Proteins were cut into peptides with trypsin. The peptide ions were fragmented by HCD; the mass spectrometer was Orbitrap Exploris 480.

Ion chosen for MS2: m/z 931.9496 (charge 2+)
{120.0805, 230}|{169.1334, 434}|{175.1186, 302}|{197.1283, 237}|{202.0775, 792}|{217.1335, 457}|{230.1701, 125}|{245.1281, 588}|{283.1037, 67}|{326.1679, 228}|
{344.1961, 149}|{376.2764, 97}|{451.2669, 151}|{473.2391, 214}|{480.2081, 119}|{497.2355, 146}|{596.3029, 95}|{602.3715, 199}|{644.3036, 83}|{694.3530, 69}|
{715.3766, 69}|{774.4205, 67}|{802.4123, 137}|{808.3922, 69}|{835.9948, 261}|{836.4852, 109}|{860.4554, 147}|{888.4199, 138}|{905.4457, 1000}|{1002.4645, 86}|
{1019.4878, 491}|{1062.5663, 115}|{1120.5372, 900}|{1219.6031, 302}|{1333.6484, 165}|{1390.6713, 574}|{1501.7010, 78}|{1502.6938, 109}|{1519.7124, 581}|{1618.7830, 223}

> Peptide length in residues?
It has 16 residues.

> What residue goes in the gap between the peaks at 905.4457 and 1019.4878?
A residue mass of 114.0429, that of asparagine (N), matches the observed gap of 114.0421.

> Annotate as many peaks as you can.
ion	m/z
y1+	175.12
y3+	451.27
y5+	694.35
y6+	808.39
y7+	905.45
y8+	1019.49
y9+	1120.54
y10+	1219.60
y11+	1333.65
y12+	1390.67
y13+	1519.71
y14+	1618.78
b2+	245.13
b3+	344.20
b4+	473.24
b6+	644.30
y7-NH3+	888.42
y8-NH3+	1002.46
y13-H2O+	1501.70
y13-NH3+	1502.69
a2+	217.13
internal-PV-CO	169.13
internal-PV	197.13
internal-PVE	326.17
internal-PVEGN	497.24
internal-PVEGNV	596.30
immonium F	120.08

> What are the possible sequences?
FPVEGNVTNPNNEYIR
Confidence: 90%

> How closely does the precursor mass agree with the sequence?
The calculated m/z is 931.9552, so the error is -6.0 ppm.

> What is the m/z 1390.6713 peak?
The ion y12+ gives the peak at m/z 1390.6713; it corresponds to the last 12 residues (GNVTNPNNEYIR), charge 1+.

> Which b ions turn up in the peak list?
b2, b3, b4 and b6.

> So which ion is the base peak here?
It is y7+ at m/z 905.4457: the last 7 residues (PNNEYIR), charge 1+.